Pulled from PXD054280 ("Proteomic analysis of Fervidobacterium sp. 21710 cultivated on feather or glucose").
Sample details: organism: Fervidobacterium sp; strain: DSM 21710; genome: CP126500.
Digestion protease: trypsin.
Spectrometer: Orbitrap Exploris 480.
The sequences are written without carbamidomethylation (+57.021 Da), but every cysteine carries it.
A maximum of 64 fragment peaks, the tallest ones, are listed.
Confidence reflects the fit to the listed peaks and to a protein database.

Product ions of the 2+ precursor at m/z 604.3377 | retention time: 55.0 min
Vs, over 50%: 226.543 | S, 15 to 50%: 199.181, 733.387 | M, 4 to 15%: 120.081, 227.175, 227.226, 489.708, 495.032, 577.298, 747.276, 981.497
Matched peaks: 120.081 = imm. F | 199.181 = a2 | 227.175 = b2 | 577.298 = y6 | 733.387 = y8 | 981.497 = y10
Ranking:
1. LITFGVTGTNGK (probable)
PTMs: none | Elemental formula: C54H90N14O17 | Calculated monoisotopic mass: 1206.6608 Da | Precursor mass error: +0.0 ppm | Cleavages seen: 3 of 11 | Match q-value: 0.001 | Stretches of unproven order: T3-F4, G5-V6, T7-K12